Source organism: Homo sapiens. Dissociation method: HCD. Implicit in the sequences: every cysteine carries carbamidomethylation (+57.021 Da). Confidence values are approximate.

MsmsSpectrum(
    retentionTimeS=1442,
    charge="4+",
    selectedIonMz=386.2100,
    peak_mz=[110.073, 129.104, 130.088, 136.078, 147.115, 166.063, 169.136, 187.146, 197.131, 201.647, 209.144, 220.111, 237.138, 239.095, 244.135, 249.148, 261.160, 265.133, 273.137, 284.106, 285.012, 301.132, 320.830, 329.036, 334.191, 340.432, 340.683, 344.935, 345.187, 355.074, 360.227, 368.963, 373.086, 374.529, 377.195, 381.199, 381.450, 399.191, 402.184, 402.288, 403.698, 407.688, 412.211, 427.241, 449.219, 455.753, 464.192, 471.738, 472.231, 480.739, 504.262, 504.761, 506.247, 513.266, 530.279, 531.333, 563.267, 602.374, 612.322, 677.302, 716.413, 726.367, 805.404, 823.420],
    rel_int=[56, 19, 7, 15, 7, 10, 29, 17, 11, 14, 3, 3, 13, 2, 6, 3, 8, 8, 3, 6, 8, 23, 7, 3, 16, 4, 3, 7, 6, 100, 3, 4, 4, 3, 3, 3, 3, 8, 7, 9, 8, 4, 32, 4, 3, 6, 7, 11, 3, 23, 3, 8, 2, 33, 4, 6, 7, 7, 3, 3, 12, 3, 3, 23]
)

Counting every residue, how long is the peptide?
It has 14 residues.

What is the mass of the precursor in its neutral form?
1540.811 Da; that is (m/z − 1.00728) times 4.

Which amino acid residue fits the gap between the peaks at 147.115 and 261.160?
The gap comes to 114.045. The residue that fits is asparagine (N), residue mass 114.043.

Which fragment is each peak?
y1 at 147.115 | y2 at 261.160 | y3 at 360.227 | y4^2 at 249.148 | y5 at 612.322 | y6 at 726.367 | y7 at 823.420 | y7^2 at 412.211 | y8^2 at 480.739 | y8^3 at 320.830 | y9^2 at 530.279 | y1-H2O at 129.104 | y1-NH3 at 130.088 | y2-NH3 at 244.135 | y7-H2O at 805.404 | y7-NH3^2 at 403.698 | y8-H2O^2 at 471.738 | y8-NH3^2 at 472.231 | PVH internal at 334.191 | HPND internal at 464.192 | PNDHV internal at 563.267 | Imm-H at 110.073

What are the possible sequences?
GSKIPVHPNDHVNK (99%)

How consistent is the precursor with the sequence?
Error in ppm: -0.1 (calculated m/z 386.2100).

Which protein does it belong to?
Fumarate hydratase, mitochondrial (FH, P07954), residues 170 to 183.

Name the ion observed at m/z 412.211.
The signal at m/z 412.211 corresponds to y7^2, namely the last 7 residues (PNDHVNK), charge 2+.

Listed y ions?
y1, y2, y3, y4, y5, y6, y7, y8 and y9.